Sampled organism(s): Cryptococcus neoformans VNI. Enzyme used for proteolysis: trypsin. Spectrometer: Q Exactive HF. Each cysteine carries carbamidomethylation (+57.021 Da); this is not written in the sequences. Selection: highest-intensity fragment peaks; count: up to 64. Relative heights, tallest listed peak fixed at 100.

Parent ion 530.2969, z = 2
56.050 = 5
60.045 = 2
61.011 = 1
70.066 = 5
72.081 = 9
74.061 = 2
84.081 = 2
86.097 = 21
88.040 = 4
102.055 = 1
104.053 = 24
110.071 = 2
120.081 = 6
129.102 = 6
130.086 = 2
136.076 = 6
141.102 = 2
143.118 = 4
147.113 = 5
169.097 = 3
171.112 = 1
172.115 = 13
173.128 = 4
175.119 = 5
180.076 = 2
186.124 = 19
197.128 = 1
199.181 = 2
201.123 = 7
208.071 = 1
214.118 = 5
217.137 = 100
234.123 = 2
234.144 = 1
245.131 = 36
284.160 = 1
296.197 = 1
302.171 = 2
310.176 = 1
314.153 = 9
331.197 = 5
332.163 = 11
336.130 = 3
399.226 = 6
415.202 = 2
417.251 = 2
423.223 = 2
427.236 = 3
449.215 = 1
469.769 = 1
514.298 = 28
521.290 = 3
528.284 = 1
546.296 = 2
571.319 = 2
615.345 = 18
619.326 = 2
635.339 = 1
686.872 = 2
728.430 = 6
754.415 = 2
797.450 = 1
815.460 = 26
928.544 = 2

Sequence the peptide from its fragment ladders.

The precursor, m/z 530.2969 with charge state 2+, has neutral mass 1058.579 Da.

y ladder, read from the C-terminal end, beginning with water plus a proton (19.018):
y1 175.119: +156.101 = R
y(n) 514.298: +339.179 = residues not identified by this step
y(n) 615.345: +101.047 = T
y(n) 728.430: +113.085 = L/I
y(n) 815.460: +87.030 = S
y(n) 928.544: +113.084 = L/I
Last y -> MH+ (whole peptide): 131.04 = M

b ions, from the N-terminus, starting at a proton (1.007):
b2 245.131: +244.124 = possibly F + P, or L/I + M
b3 332.163: +87.032 = S
b5 546.296: +214.133 = possibly L/I + T

The steps fix MLSLT(339.179 Da)R, where a mass stands for residues that they leave open. Mass does not tell L from I, so L stands for either.

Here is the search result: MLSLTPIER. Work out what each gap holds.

The gap of 339.179 is PIE, calculated 339.179.
The whole peptide comes to 1058.579 Da, against 1058.579 measured.

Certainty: 0.99
Peaks accounted for: 60.045 [imm(S)]; 70.066 [imm(P)]; 74.061 [imm(T)]; 86.097 [imm(L/I)]; 102.055 [imm(E)]; 104.053 [imm(M)]; 173.128 [internal-LS-CO]; 175.119 [y1]; 201.123 [internal-LS]; 217.137 [a2]; 245.131 [b2]; 284.160 [internal-SLT-H2O]; 302.171 [internal-SLT]; 314.153 [b3-H2O]; 332.163 [b3]; 399.226 [y7-H2O++]; 427.236 [b4-H2O]; 514.298 [y4]; 521.290 [precursor-H2O++]; 528.284 [b5-H2O]; 546.296 [b5]; 615.345 [y5]; 728.430 [y6]; 797.450 [y7-H2O]; 815.460 [y7]; 928.544 [y8]